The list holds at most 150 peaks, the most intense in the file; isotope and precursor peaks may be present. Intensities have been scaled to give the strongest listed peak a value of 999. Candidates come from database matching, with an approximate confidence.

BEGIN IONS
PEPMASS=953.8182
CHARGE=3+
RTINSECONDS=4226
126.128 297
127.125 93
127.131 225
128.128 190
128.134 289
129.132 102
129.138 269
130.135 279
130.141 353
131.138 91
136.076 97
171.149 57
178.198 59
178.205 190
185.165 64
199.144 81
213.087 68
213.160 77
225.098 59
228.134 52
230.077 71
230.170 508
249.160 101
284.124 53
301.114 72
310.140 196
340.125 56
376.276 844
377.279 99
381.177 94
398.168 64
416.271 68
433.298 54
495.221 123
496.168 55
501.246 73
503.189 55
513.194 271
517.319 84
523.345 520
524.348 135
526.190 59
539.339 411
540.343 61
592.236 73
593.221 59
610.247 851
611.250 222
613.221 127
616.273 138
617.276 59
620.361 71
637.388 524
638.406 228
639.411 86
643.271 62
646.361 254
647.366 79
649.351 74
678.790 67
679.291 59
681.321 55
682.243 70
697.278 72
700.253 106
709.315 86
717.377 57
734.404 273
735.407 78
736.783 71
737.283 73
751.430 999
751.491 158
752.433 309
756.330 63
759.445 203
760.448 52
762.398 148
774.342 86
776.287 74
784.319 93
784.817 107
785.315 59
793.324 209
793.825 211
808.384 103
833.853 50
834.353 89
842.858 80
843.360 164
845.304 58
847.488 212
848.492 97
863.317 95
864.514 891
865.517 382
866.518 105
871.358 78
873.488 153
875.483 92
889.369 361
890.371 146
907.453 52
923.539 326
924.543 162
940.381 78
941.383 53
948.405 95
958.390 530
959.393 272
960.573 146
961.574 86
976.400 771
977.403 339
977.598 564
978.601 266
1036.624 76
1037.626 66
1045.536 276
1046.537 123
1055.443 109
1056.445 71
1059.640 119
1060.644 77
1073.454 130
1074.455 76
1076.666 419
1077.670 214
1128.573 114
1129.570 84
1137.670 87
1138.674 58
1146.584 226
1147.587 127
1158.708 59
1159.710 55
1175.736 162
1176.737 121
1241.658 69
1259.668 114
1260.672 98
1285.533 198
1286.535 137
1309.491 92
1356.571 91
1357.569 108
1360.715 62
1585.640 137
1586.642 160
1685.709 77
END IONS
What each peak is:
376.276: y1
523.345: y2
637.388: y3
751.430: y4
864.514: y5
977.598: y6
1076.666: y7
1175.736: y8
501.246: b4
616.273: b5
774.342: b7
889.369: b8
976.400: b9
1073.454: b10
1285.533: b12
643.271: b12++
1356.571: b13
678.790: b13++
1585.640: b15
793.324: b15++
842.858: b16++
620.361: y3-NH3
734.404: y4-NH3
847.488: y5-NH3
960.573: y6-NH3
1059.640: y7-NH3
1158.708: y8-NH3
756.330: b7-H2O
871.358: b8-H2O
958.390: b9-H2O
1055.443: b10-H2O
784.319: b15-H2O++
784.817: b15-NH3++
833.853: b16-H2O++
834.353: b16-NH3++
249.160: a2
948.405: a9
171.149: VV-CO internal
185.165: VI-CO internal
199.144: VV internal
213.087: PD internal
213.160: VI internal
225.098: SH internal
228.134: LN internal
230.077: ND internal
284.124: PDA internal
301.114: DAN internal
310.140: PPD internal
340.125: SHD internal
381.177: PPDA internal
398.168: PDAN internal
495.221: PPDAN internal
503.189: YSHD internal
513.194: PDAND internal
610.247: PPDAND internal
136.076: imm. Y
230.170: tag ion
126.128: reporter
127.125: reporter
127.131: reporter
128.128: reporter
128.134: reporter
129.132: reporter
129.138: reporter
130.135: reporter
130.141: reporter
131.138: reporter
377.279: y1 13C
524.348: y2 13C
611.250: PPDAND internal 13C
617.276: b5 13C
679.291: b13++ 13C
735.407: y4-NH3 13C
752.433: y4 13C
785.315: b15-NH3++ 13C
793.825: b15++ 13C
848.492: y5-NH3 13C
865.517: y5 13C
866.518: y5 13C2
890.371: b8 13C
959.393: b9-H2O 13C
961.574: y6-NH3 13C
977.403: b9 13C
978.601: y6 13C
1056.445: b10-H2O 13C
1060.644: y7-NH3 13C
1074.455: b10 13C
1077.670: y7 13C
1159.710: y8-NH3 13C
1176.737: y8 13C
1286.535: b12 13C
1357.569: b13 13C
1586.642: b15 13C
Shortlist:
1. IYSHDGTDSPPDANDVVVILNNFK(+229.16), 99%
Modifications: a TMT 6/10/11-plex tag on K24
Molecular formula: C124[13C]4H196N31[15N]O42
Monoisotopic mass: 2858.4289 Da
Precursor error: +1.3 ppm
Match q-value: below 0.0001
From protein: UDP-glucose:glycoprotein glucosyltransferase 1 (Uggt1, Q6P5E4)
Location: 1178-1201
Taxon: Mus musculus

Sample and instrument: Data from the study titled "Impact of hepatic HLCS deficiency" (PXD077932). Origin (species): Mus musculus. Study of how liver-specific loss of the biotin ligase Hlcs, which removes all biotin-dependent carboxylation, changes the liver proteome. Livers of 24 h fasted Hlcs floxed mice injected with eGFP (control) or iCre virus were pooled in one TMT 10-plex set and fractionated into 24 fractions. Sample conditions: run type: fraction series; material: liver; genotype: Hlcs floxed; time: 24 h fasted; tmt mix: eGFP-injected control and iCre-injected Hlcs liver knockout; fraction: 3. Protein cleavage by trypsin. Spectra were acquired by HCD fragmentation; the instrument was Orbitrap Fusion Lumos.